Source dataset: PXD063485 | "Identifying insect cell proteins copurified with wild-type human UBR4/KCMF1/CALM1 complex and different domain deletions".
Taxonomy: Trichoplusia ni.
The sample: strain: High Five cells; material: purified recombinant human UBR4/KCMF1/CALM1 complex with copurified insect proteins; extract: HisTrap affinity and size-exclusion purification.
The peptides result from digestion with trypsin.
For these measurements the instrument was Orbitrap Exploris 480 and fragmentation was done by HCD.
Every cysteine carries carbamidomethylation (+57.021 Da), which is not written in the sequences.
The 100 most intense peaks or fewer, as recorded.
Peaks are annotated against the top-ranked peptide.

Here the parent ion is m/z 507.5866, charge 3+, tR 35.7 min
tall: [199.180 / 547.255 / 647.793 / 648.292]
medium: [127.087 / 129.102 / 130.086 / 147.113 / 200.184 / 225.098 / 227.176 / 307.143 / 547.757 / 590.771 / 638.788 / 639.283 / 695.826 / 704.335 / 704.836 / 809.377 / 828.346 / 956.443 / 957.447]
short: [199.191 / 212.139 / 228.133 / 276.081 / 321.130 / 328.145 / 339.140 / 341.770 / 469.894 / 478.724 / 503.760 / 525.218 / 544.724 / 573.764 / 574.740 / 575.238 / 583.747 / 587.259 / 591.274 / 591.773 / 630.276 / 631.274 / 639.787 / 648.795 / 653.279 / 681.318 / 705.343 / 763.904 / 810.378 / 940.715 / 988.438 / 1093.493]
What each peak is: y1 +K at 147.113, y2 +C at 307.143, y4 +SM at 525.218, y5 +R at 681.318, y6 +Q at 809.377, y7 +F at 956.443, y7++ at 478.724, y8 +H at 1093.493, y8++ at 547.255, y9++ +S at 590.771, y10++ +N at 647.793, y11++ +I at 704.335, y11+++ at 469.894, b2 +LI at 227.176, y1-H2O at 129.102, y1-NH3 at 130.086, y10-H2O++ at 638.788, y10-NH3++ at 639.283, y11-NH3++ at 695.826, a2 at 199.180, internal SH at 225.098, internal IN at 228.133, internal NSH-H2O at 321.130, internal NSH at 339.140, a2 M+1 at 200.184, y8++ M+1 at 547.757, y9++ M+1 at 591.274, y9++ M+2 at 591.773, y10-NH3++ M+1 at 639.787, y10++ M+1 at 648.292, y10++ M+2 at 648.795, y11++ M+1 at 704.836, y11++ M+2 at 705.343, y6 M+1 at 810.378, y7 M+1 at 957.447
Proposed sequence: LINSHFQRSMCK
Match probability: 99%
Mods: only the fixed ones
Molecular formula: C64H105N21O18S2
Precursor error: -0.5 ppm
Matched intensity: 83%
Cleavages seen: 10 of 11
Order not fixed by the main ion series: S9-M10